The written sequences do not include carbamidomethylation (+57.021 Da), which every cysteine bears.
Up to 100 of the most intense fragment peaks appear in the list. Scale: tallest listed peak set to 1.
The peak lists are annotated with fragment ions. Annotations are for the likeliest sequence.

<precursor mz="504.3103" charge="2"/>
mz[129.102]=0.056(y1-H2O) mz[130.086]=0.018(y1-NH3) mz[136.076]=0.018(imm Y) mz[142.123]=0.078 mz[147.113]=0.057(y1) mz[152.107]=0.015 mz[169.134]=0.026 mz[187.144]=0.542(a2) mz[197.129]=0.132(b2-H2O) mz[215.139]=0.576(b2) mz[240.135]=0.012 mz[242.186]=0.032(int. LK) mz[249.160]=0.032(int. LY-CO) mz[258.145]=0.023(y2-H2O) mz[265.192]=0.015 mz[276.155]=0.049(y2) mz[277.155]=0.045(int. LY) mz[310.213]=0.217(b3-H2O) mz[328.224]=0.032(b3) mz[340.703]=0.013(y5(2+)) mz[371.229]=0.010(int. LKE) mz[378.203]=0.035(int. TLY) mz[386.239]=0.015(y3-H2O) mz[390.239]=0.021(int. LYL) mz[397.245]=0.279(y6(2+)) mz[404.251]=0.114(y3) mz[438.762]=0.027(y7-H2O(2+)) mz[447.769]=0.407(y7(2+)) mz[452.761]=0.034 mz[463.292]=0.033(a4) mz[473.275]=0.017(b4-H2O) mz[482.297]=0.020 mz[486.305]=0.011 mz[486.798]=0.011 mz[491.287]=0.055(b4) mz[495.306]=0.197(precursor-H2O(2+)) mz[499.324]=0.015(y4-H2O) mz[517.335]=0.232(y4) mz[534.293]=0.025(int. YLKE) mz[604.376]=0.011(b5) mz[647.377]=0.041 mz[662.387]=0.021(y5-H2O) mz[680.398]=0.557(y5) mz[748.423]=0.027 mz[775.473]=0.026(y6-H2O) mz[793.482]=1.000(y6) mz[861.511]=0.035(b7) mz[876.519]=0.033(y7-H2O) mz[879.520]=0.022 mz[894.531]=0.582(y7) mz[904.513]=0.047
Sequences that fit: {"ITLYLKEK": "secure, 99%"}
Modified residues: none
Chemical formula: C48H82N10O13
Calculated mass: 1006.6063 Da
Error: -0.2 ppm
Bonds covered: 7 of 7
Neutral mass: 1006.606 Da

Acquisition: Sample details: run type: standard. Fragmented by HCD. No biological sample was used; the peptides were synthesised.